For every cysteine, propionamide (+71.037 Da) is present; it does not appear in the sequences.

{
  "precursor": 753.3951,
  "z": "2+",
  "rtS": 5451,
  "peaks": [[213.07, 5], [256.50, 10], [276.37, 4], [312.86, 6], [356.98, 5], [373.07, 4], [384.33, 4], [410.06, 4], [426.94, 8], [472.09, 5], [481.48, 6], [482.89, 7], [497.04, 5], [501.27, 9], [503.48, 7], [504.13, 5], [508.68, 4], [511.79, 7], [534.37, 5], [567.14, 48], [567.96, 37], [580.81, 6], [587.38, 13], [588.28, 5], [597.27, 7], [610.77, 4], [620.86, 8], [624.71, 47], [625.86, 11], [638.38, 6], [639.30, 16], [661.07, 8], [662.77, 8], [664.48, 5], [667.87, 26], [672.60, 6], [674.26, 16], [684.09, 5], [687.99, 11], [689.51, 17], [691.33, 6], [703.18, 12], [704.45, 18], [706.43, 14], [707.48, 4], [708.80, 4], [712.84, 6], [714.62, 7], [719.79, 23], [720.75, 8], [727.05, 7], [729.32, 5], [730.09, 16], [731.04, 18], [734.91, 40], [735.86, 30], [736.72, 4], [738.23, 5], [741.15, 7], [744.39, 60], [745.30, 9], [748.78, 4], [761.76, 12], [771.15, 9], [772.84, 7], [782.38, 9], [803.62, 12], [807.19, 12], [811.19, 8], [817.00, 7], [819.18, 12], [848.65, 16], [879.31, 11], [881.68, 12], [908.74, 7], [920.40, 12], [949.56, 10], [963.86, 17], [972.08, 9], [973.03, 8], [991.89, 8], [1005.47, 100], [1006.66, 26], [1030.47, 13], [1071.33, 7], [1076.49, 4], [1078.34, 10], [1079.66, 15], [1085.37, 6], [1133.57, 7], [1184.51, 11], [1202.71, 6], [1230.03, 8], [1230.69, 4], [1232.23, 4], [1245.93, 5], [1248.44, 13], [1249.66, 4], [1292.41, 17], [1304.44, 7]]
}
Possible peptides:
1. SAVDGAPMKDLVFR, probability 0.99
Precursor mass error: +3.2 ppm
Matched intensity: 31%
Bond coverage: 8 of 13
From protein: inorganic diphosphatase (Defa_15280, A0ABQ0E8F7)
Measured neutral mass: 1504.776 Da
Ion assignments:
373.07,b4+
501.27,b6+
503.48,y8++
534.37,y4+
567.14,y10++
624.71,y11++
674.26,y12++
729.32,b8+
744.39,precursor-H2O++
1005.47,y8+
1006.66,y8+ 13C
1076.49,y9+
1133.57,y10+
1184.51,b12+
1230.69,y11-H2O+
1248.44,y11+

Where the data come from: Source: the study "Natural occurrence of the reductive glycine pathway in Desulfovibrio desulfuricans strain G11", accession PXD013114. The sample under study is from Desulfovibrio falkowii. Experimental condition: strain: G11 (DSM 7057); material: cells; medium: heterotrophic (acetate/H2/CO2/sulphate); time: late exponential phase. Proteins were cut into peptides with trypsin. Instrument: LTQ Orbitrap; fragmentation: CID. The fragment scans are low resolution (about ±0.5 m/z).